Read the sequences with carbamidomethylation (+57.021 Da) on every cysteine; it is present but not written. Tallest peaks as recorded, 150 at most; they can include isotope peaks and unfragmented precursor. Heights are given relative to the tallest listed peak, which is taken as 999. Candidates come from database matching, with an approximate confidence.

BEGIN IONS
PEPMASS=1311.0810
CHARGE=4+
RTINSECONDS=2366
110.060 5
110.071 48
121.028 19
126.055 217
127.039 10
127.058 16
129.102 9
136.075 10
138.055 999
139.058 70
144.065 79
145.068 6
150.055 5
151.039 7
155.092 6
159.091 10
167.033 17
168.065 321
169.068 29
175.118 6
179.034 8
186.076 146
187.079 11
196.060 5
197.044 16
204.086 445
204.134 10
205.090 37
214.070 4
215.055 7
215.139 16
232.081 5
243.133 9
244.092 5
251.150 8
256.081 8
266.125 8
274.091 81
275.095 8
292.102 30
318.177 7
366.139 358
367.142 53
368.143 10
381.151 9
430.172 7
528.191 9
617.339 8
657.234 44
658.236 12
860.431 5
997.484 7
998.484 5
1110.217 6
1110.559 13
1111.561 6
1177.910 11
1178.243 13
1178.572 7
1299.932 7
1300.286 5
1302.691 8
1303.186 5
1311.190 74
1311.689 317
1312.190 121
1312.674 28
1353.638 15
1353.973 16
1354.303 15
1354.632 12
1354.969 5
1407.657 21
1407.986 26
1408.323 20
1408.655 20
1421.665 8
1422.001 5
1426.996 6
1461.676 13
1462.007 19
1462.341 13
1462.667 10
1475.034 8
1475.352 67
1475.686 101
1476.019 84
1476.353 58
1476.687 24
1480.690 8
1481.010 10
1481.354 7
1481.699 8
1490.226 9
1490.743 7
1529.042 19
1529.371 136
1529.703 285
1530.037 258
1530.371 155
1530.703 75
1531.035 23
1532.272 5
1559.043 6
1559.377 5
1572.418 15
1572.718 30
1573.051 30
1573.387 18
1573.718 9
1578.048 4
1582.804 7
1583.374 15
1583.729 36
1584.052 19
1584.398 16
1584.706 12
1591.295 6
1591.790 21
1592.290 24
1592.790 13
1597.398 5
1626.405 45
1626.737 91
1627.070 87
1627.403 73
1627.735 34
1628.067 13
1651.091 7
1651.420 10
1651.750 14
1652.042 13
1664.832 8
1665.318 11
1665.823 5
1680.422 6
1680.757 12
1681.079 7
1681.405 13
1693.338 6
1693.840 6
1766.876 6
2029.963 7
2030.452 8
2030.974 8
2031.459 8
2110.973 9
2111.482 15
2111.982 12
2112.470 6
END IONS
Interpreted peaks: no assignments
Plausible peptides: no reliable match

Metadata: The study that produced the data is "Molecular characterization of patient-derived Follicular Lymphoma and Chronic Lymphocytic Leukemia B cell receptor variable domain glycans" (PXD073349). Species sampled: Homo sapiens. The sample: material: B cell receptor immunoglobulin (gel band); isotype: IgG. Proteolysis was carried out with trypsin. The instrument in this experiment was Orbitrap Exploris 480.